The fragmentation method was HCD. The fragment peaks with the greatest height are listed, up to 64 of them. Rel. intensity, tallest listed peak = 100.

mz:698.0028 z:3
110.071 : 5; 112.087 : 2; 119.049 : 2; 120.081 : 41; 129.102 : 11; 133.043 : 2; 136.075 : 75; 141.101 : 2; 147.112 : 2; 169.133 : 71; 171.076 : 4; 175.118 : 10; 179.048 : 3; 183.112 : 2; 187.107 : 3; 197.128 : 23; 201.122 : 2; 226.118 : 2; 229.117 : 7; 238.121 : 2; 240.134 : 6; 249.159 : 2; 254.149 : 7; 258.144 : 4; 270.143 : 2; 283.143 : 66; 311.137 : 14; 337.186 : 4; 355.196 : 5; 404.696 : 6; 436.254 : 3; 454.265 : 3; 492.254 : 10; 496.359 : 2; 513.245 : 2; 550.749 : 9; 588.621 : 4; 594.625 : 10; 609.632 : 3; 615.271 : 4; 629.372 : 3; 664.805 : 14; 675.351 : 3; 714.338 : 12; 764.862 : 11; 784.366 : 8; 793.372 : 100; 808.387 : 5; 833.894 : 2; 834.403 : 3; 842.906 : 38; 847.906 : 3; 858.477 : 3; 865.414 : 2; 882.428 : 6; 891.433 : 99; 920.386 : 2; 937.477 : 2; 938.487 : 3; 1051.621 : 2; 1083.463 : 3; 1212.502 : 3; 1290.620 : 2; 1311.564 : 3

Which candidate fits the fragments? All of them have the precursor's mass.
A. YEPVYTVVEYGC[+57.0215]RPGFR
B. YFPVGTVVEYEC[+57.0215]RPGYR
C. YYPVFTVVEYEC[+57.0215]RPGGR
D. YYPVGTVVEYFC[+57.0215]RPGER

Chosen: B (YFPVGTVVEYEC[+57.0215]RPGYR).

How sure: 99%
Peak identities: 112.087 immonium R-NH3, 120.081 immonium F, 133.043 immonium C(cam), 136.075 immonium Y, 169.133 internal-PV-CO, 175.118 y1, 183.112 internal-TV-H2O, 197.128 internal-PV, 201.122 internal-TV, 229.117 internal-VE, 238.121 y4-NH3 2+, 240.134 internal-VGT-H2O, 254.149 internal-PVG, 258.144 internal-VGT, 283.143 a2, 311.137 b2, 355.196 internal-PVGT, 404.696 y6 2+, 454.265 internal-PVGTV, 492.254 y4, 550.749 y8 2+, 594.625 y15 3+, 615.271 y9 2+, 664.805 y10 2+, 714.338 y11 2+, 764.862 y12 2+, 784.366 y13-H2O 2+, 793.372 y13 2+, 808.387 y6, 833.894 y14-H2O 2+, 834.403 y14-H2O 2+ iso1, 842.906 y14 2+, 882.428 y15-H2O 2+, 891.433 y15 2+, 1083.463 y8-NH3, 1212.502 y9-NH3, 1311.564 y10-NH3